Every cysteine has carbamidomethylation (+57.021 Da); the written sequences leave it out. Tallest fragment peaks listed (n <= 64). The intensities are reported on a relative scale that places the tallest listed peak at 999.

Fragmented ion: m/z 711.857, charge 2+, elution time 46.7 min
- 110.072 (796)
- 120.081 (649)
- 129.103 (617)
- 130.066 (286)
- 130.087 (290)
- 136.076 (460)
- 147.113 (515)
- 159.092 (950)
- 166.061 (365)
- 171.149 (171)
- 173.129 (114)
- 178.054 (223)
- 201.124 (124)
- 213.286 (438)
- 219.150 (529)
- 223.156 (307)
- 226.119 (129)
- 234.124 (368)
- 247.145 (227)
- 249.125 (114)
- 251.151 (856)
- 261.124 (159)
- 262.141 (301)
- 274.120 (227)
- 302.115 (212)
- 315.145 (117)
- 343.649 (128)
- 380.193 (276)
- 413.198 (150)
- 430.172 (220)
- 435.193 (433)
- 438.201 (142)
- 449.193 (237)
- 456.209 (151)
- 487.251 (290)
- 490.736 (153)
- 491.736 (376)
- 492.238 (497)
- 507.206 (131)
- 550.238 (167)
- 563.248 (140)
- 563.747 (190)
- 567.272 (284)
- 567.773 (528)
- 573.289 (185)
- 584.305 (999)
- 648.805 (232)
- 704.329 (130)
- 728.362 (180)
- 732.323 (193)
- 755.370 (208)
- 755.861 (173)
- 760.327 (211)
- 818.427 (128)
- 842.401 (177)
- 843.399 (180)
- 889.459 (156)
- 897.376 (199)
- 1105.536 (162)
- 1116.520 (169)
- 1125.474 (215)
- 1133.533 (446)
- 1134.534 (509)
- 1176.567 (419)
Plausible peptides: {"FVADTASEALEAAK": "moderate"}
Precursor neutral mass: 1421.699 Da
Fragment matches: {"120.081": "imm. F", "129.103": "y1-H2O", "130.087": "y1-NH3", "147.113": "y1", "201.124": "y2-NH3", "219.150": "a2", "247.145": "b2", "487.251": "y10-NH3²⁺", "818.427": "y8", "889.459": "y9", "1105.536": "y11", "1116.520": "b11-H2O", "1134.534": "b11", "1176.567": "y12"}

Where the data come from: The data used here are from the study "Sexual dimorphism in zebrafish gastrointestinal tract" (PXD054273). Species of origin: Danio rerio. Sample conditions: material: gastrointestinal tract. Cleavage enzyme: trypsin. Instrument used: Q Exactive HF. Fragmentation used: HCD.